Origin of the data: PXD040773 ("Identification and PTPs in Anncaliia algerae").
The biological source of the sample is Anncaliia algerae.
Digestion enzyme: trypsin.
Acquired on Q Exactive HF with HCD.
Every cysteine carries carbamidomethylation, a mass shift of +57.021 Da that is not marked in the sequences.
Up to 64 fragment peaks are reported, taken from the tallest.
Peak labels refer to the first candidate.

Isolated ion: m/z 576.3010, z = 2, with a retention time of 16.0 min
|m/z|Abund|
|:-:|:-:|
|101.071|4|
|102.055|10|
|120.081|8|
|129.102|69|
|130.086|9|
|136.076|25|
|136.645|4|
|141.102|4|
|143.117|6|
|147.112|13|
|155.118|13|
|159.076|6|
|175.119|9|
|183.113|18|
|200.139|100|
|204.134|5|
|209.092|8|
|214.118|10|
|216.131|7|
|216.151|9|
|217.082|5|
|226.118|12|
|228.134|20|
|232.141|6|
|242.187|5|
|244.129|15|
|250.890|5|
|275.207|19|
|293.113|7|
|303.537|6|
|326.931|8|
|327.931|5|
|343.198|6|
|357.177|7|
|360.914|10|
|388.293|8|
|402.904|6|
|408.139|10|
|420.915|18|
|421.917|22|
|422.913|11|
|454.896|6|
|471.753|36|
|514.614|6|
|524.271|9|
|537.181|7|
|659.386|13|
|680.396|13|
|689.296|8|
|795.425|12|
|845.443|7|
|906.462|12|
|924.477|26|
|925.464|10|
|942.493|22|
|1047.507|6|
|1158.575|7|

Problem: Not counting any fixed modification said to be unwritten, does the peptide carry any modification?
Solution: None.

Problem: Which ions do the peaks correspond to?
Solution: [(147.11, "y1"), (275.21, "y2"), (388.29, "y3"), (680.40, "y5"), (795.43, "y6"), (924.48, "y7"), (228.13, "b2"), (357.18, "b3"), (129.10, "y1-H2O"), (130.09, "y1-NH3"), (906.46, "y7-H2O"), (200.14, "a2"), (408.14, "internal EDY"), (537.18, "internal EDYE"), (102.06, "imm. E"), (136.08, "imm. Y")]

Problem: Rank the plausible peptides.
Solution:
* NLEDYEIKK, near certain, 99%

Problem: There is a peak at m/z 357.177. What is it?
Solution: The identity of the m/z 357.177 peak is b3: the first 3 residues (NLE), charge 1+.

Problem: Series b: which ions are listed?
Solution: b2 and b3.

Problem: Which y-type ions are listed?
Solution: y1, y2, y3, y5, y6 and y7.